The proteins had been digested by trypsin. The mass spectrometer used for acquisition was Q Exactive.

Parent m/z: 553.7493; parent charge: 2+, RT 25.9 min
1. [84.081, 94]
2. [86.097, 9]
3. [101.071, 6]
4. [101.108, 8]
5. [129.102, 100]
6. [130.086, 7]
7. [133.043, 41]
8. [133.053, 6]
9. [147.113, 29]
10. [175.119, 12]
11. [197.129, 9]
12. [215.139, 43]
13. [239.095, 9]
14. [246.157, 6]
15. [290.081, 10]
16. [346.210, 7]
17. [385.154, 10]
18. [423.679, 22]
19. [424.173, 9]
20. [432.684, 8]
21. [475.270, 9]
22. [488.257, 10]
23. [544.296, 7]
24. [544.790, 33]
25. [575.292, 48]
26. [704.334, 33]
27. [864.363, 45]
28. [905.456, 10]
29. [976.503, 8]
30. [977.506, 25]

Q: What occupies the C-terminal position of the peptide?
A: Arginine, R.

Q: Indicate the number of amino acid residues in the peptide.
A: Residues: 9.

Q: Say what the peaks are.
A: 175.119 [y1+ +R]; 246.157 [y2+ +A]; 488.257 [y4+ +NQ]; 575.292 [y5+ +S]; 704.334 [y6+ +E]; 864.363 [y7+ +C(cam)]; 432.684 [y7++]; 423.679 [y7-H2O++]; 424.173 [y7-NH3++]; 385.154 [b3-H2O+]; 215.139 [a2+]; 86.097 [immonium L/I]; 101.071 [immonium Q]; 133.043 [immonium C(cam)]

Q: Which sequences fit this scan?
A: ELC(cam)ESNQAR
Estimated confidence: 0.99

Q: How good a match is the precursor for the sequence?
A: Theory gives m/z 553.7484; the error is then +1.6 ppm.